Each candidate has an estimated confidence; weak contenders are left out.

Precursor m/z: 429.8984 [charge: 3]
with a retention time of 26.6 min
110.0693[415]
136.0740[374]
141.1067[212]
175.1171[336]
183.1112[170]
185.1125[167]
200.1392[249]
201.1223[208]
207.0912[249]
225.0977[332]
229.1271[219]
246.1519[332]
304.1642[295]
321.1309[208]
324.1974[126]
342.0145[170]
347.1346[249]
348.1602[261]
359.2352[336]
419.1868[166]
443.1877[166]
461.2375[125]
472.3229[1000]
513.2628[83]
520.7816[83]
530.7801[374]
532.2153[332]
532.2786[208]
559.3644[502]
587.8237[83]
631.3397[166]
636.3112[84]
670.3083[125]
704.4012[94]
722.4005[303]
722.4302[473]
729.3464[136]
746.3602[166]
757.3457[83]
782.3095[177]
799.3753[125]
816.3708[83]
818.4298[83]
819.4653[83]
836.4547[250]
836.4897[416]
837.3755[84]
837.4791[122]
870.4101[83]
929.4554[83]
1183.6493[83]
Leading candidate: NLSHNYSLLAR
Match probability: 0.99
Mods: none; Chemical formula: C56H90N18O17; Monoisotopic mass: 1286.6731 Da; Mass error: +0.2 ppm; Share of listed intensity explained: 52%; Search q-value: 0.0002; Species: Escherichia coli; Precursor neutral mass: 1286.673 Da
Explained peaks:
  472.3229 y4
  559.3644 y5
  722.4302 y6
  110.0693 immonium H
  136.0740 immonium Y
  530.7801 y9^2
  175.1171 y1
  359.2352 y3
  225.0977 internal SH
  246.1519 y2
  836.4547 y7
  200.1392 a2
  229.1271 y2-17
  201.1223 internal LS
  183.1112 internal LS-18
  704.4012 y6-18
  513.2628 b9-17^2
  816.3708 b7
  929.4554 b8

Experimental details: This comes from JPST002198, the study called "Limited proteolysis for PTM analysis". Purified protein subjected to limited proteolysis with trypsin; peptides analysed by LC-MS/MS on a TripleTOF 5600. The proteins underwent trypsin digestion. Spectrometer: TripleTOF 5600.